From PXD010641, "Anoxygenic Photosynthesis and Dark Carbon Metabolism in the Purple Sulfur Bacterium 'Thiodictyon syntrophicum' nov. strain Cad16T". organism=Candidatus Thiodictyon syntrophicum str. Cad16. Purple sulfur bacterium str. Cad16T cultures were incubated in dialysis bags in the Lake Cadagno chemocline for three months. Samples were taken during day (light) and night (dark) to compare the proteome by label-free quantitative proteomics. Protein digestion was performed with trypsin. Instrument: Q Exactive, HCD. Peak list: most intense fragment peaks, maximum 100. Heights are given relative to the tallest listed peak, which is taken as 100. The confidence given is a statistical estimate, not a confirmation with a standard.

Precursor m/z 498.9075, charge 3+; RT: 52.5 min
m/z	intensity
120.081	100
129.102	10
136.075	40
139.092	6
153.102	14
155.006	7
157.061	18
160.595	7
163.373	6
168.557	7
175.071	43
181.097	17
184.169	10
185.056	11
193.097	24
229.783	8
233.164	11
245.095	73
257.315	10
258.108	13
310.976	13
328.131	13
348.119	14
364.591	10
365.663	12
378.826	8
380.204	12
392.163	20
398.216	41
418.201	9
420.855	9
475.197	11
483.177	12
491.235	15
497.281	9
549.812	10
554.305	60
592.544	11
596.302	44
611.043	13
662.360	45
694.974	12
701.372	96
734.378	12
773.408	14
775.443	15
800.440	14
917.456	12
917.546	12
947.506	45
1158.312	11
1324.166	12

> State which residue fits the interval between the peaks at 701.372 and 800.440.
gap=99.068; residue=valine (V); residue mass=99.068

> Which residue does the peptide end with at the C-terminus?
Residue: lysine (K).

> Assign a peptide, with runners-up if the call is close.
DSTPM(+15.99)FVFGVNHK (very high)

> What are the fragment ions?
398.216 [y3], 497.281 [y4], 554.305 [y5], 701.372 [y6], 800.440 [y7], 947.506 [y8], 596.302 [y10 2+], 129.102 [y1-H2O], 380.204 [y3-H2O], 185.056 [b2-H2O], 175.071 [a2], 245.095 [int PM(+15.99)], 392.163 [int PM(+15.99)F], 491.235 [int PM(+15.99)FV], 120.081 [F immonium]

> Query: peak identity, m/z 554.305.
mz=554.305; ion=y5; description=the last 5 residues (GVNHK), charge 1+

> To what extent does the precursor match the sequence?
The error is +2.3 ppm relative to the theoretical m/z of 498.9064.

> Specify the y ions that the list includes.
y3, y4, y5, y6, y7, y8 and y10.